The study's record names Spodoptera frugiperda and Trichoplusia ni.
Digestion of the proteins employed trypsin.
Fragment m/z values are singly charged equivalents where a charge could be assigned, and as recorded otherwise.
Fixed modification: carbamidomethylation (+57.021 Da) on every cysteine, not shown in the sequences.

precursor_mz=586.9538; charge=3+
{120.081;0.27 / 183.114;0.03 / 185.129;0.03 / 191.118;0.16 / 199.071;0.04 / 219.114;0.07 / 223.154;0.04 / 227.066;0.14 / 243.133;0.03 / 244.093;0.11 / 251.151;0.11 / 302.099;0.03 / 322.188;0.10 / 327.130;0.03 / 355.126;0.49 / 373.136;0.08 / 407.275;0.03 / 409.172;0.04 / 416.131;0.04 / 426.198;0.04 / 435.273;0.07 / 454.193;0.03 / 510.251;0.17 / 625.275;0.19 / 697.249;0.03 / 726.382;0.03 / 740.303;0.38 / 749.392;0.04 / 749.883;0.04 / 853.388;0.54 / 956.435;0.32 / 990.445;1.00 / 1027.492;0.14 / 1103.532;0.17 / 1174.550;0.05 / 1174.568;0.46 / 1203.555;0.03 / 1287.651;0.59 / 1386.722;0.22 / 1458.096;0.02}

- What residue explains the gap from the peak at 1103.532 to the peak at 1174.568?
  The match is alanine (A): gap 71.036, residue mass 71.037.

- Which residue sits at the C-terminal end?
  Residue: arginine (R).

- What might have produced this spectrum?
  EDQVIALHIDN[Deamidated]GFMR (98%)

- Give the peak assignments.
  120.08 → F immonium
185.13 → int. IA
223.15 → int. LH-CO
227.07 → b2-H2O
244.09 → int. DQ
251.15 → int. LH
322.19 → int. ALH
355.13 → b3-H2O
373.14 → b3
435.27 → int. IALH
454.19 → b4-H2O
510.25 → y4
625.28 → y5
740.30 → y6
853.39 → y7
990.45 → y8
1103.53 → y9
1174.57 → y10
1287.65 → y11
1386.72 → y12

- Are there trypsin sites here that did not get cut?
  No site was missed.

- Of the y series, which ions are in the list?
  y4, y5, y6, y7, y8, y9, y10, y11 and y12.

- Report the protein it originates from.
  GMP synthase (glutamine-hydrolyzing) (LOC118271647, A0A9R0D7N3, Spodoptera frugiperda), residues 280 to 294 (shared; other genes: 2).

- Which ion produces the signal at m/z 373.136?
  What appears at m/z 373.136 is b3, namely the first 3 residues (EDQ), charge 1+.